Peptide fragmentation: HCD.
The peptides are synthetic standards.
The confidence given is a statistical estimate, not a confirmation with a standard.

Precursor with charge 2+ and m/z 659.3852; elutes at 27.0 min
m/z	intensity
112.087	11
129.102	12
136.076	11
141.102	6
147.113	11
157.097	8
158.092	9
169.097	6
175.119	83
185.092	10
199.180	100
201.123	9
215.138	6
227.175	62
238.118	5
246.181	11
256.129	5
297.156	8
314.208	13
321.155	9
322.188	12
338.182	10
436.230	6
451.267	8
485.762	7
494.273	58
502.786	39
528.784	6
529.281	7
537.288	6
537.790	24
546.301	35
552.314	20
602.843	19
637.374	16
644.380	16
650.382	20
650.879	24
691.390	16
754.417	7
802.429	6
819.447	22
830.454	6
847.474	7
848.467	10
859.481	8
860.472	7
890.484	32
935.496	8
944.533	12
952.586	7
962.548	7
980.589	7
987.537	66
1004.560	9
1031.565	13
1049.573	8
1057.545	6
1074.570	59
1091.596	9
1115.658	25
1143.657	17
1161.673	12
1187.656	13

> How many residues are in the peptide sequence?
11 residues.

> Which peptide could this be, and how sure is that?
LLSPAQRTLYR (confident)

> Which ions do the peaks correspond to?
| m/z | ion |
|---|---|
| 112.087 | immonium R-NH3 |
| 136.076 | immonium Y |
| 141.102 | internal PA-CO |
| 157.097 | internal SP-CO |
| 158.092 | y1-NH3 |
| 169.097 | internal PA |
| 175.119 | y1 |
| 185.092 | internal SP |
| 199.180 | a2 |
| 201.123 | internal LS |
| 215.138 | internal TL |
| 227.175 | b2 |
| 238.118 | internal SPA-H2O |
| 256.129 | internal SPA |
| 297.156 | internal PAQ |
| 314.208 | b3 |
| 321.155 | y2-NH3 |
| 338.182 | y2 |
| 451.267 | y3 |
| 494.273 | y8-NH3 2+ |
| 502.786 | y8 2+ |
| 537.790 | y9-NH3 2+ |
| 546.301 | y9 2+ |
| 552.314 | y4 |
| 602.843 | y10 2+ |
| 650.382 | p-H2O 2+ |
| 650.879 | p-NH3 2+ |
| 691.390 | y5-NH3 |
| 819.447 | y6-NH3 |
| 890.484 | y7-NH3 |
| 980.589 | b9 |
| 987.537 | y8-NH3 |
| 1004.560 | y8 |
| 1074.570 | y9-NH3 |
| 1091.596 | y9 |
| 1115.658 | a10 |
| 1143.657 | b10 |
| 1187.656 | y10-NH3 |

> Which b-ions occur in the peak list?
b2, b3, b9 and b10.

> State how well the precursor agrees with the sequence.
Since the calculated m/z is 659.3855, the error works out to -0.5 ppm.